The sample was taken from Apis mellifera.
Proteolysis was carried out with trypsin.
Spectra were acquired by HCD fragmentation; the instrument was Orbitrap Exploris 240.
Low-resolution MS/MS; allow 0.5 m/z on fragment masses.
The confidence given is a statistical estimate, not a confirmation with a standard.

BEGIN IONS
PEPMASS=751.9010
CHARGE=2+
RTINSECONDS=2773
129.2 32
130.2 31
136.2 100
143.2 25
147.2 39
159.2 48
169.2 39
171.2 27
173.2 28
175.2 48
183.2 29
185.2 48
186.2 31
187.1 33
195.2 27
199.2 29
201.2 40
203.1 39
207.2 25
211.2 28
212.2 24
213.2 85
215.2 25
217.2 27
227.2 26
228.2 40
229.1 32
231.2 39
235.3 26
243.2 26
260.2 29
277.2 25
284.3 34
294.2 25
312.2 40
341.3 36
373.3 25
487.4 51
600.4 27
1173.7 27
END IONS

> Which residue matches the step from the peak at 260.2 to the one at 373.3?
Measured gap 113.1 versus residue mass 113.1: a match to leucine or isoleucine (L/I).

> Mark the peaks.
  147.2 y1 +K
  260.2 y2 +I
  373.3 y3 +L
  487.4 y4 +N
  600.4 y5 +I
  1173.7 y10
  231.2 b2 +ET
  129.2 y1-18
  243.2 y2-17
  213.2 b2-18
  312.2 b3-18
  203.1 a2

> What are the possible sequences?
ETVSDEELINLIK (prob. 0.99)

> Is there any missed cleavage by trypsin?
No.